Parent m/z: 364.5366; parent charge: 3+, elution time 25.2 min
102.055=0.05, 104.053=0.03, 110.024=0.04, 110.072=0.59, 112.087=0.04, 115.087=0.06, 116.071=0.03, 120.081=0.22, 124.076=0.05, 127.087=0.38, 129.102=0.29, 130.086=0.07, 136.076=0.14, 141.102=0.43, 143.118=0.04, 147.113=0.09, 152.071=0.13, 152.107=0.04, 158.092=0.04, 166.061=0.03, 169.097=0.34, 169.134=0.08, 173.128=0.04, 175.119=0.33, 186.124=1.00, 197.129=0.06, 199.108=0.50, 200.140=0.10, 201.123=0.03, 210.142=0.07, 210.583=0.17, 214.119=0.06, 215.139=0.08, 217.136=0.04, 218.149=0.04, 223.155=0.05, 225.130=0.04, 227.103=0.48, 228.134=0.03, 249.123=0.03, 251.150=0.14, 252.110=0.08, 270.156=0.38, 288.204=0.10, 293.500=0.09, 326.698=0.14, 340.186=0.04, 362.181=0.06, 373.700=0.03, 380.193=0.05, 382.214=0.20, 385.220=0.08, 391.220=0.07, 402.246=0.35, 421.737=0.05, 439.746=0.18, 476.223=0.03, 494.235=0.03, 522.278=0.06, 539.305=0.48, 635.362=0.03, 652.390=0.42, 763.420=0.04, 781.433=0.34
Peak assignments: 175.119 -> y1 +R, 288.204 -> y2 +I, 402.246 -> y3 +N, 539.305 -> y4 +H, 270.156 -> y4 2+, 652.390 -> y5 +L, 326.698 -> y5 2+, 781.433 -> y6 +E, 391.220 -> y6 2+, 439.746 -> y7 2+ +P, 293.500 -> y7 3+, 214.119 -> b2 +NV, 158.092 -> y1-NH3, 385.220 -> y3-NH3, 522.278 -> y4-NH3, 635.362 -> y5-NH3, 763.420 -> y6-H2O, 382.214 -> y6-H2O 2+, 186.124 -> a2, 169.134 -> internal-VP-CO, 197.129 -> internal-VP, 199.108 -> internal-PE-CO, 200.140 -> internal-NI-CO, 223.155 -> internal-LH-CO, 227.103 -> internal-PE, 228.134 -> internal-NI, 251.150 -> internal-LH, 252.110 -> internal-HN, 340.186 -> internal-PEL, 362.181 -> internal-ELH-H2O, 380.193 -> internal-ELH, 494.235 -> internal-ELHN, 102.055 -> immonium E, 110.072 -> immonium H, 112.087 -> immonium R-NH3
Top candidate: NVPELHNIR
Match probability: 0.99
Elemental formula: C47H78N16O14; Mass error: -0.3 ppm; Backbone bonds with an ion: 7 of 8; Measured neutral mass: 1090.588 Da; Order not shown by the fragments: N1-V2

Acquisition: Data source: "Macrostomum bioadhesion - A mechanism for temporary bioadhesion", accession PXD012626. Organism(s): Macrostomum lignano. Digestion of the proteins employed trypsin. Run on Q Exactive, fragmented with HCD.